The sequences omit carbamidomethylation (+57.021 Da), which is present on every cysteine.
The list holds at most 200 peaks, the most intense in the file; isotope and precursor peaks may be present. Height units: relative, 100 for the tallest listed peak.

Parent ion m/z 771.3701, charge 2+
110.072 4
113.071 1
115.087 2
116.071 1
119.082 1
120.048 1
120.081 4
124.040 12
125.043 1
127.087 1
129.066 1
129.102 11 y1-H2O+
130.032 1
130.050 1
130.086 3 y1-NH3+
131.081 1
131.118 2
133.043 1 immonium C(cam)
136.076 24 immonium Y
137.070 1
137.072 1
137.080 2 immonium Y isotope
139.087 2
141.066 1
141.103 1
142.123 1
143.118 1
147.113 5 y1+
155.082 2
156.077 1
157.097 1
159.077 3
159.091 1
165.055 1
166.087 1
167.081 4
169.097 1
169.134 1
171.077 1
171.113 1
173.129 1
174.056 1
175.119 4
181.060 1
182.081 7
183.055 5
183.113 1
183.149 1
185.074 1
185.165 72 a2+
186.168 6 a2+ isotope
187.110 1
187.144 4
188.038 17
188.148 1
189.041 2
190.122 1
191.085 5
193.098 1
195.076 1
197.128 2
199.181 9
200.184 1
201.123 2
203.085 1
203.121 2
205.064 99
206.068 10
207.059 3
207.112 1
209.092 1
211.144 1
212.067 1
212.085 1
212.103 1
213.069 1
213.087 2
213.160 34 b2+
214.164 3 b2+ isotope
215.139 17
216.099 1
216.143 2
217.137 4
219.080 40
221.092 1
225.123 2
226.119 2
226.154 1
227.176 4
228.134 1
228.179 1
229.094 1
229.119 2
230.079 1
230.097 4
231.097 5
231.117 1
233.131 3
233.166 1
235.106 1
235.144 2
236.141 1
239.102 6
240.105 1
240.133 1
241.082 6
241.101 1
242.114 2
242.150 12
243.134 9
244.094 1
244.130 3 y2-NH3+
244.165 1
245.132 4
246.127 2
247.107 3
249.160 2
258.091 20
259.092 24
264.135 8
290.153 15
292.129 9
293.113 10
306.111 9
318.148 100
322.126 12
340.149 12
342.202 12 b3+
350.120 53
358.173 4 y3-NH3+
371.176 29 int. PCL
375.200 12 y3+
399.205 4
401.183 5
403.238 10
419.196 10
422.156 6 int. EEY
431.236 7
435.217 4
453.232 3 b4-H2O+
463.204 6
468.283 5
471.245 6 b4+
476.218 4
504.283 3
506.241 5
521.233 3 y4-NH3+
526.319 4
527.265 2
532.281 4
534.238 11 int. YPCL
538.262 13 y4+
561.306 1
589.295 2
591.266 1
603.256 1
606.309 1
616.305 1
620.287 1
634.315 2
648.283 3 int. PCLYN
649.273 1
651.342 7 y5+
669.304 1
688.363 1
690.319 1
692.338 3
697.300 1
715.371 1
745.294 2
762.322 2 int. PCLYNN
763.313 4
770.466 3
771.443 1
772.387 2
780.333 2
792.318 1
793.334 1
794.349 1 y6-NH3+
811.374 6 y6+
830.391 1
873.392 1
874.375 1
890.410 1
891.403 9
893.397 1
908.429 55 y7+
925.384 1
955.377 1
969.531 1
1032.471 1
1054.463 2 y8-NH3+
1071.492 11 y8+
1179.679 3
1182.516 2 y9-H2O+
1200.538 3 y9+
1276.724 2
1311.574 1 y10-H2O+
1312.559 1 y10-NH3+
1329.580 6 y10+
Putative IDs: {"VIEEYPCLYNNK": "99%"}
Calculated mass: 1540.7232 Da; Share of listed intensity explained: 32%; Cleavages seen: 9 of 11; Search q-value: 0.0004; Order not shown by the fragments: V1-I2

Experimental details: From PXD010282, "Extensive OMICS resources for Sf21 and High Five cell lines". The study's record names Spodoptera frugiperda and Trichoplusia ni. Sample conditions: strain: Sf21; material: cells; extract: tryptic peptides, high pH reversed-phase prefractionated; method: MaxQuant Andromeda peak list, HCD FTMS. Digest: trypsin. Note that fragments of known charge are reported as if singly charged.